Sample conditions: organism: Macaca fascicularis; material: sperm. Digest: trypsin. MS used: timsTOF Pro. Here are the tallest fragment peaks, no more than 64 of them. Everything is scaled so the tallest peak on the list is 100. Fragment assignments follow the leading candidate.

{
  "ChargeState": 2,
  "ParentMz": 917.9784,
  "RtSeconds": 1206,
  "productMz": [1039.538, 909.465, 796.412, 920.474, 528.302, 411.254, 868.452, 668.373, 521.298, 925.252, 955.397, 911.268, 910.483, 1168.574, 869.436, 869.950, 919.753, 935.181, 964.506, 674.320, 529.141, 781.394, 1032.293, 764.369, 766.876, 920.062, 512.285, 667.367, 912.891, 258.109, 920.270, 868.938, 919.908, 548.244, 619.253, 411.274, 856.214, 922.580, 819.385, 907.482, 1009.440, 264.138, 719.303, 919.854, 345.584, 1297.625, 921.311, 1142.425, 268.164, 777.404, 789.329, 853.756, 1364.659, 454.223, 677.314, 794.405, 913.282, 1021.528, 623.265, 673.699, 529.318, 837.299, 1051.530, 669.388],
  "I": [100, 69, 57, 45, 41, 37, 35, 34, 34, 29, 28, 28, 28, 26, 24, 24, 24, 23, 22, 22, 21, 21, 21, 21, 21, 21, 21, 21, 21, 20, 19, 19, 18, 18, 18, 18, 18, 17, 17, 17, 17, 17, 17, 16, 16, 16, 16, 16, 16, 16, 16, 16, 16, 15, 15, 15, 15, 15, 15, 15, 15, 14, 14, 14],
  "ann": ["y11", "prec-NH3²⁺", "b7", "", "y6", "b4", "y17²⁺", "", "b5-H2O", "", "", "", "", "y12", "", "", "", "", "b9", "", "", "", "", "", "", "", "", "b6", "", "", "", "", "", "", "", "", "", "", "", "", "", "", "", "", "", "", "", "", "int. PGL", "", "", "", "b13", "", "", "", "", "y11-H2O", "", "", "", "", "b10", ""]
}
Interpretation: VPLTQQEPASQQGPGLGK
Est. probability: 0.90
Modified residues: none
Calculated mass: 1833.9585 Da
Explained intensity: 34%
Bond coverage: 8 of 17
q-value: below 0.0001
Precursor neutral mass: 1833.942 Da